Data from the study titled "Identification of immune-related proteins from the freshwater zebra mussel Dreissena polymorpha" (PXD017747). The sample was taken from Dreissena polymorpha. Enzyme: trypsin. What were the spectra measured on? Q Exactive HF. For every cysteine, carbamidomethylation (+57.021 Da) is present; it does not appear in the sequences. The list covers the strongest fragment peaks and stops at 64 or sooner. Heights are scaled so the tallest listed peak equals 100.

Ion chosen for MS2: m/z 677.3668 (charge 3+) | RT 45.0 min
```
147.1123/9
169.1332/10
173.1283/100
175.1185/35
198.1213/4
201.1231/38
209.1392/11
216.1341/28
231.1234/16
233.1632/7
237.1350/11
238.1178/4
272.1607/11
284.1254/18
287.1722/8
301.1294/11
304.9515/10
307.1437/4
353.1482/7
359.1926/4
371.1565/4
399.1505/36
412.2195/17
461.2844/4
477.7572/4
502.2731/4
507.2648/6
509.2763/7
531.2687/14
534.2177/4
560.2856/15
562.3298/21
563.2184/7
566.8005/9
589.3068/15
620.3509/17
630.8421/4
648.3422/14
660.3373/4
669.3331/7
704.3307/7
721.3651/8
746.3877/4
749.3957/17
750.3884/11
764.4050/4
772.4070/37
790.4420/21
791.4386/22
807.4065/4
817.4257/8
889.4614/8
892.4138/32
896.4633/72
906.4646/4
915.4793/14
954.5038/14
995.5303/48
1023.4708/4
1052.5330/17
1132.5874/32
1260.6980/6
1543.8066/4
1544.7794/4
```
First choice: SIASKPADKHVFEINAFR
Conf.: 0.99
Next best: none
Chemical formula: C92H144N26O26; Bonds covered: 12 of 17; Precursor neutral mass: 2029.079 Da
Peak assignments:
a2+: 173.1283
y7+: 896.4633
y8+: 995.5303
b2+: 201.1231
y13++: 772.4070
y1+: 175.1185
y9+: 1132.5874
internal SK: 216.1341
internal PAD: 284.1254
internal KPAD: 412.2195
y5+: 620.3509
y6+: 749.3957
internal PADKHV: 648.3422
y16++: 915.4793
internal HV-CO: 209.1392
internal HV: 237.1350
b3+: 272.1607
y9++: 566.8005
internal ASK: 287.1722
b10-H2O++: 509.2763
y4+: 507.2648
y10+: 1260.6980
y13+: 1543.8066
b4+: 359.1926
y10++: 630.8421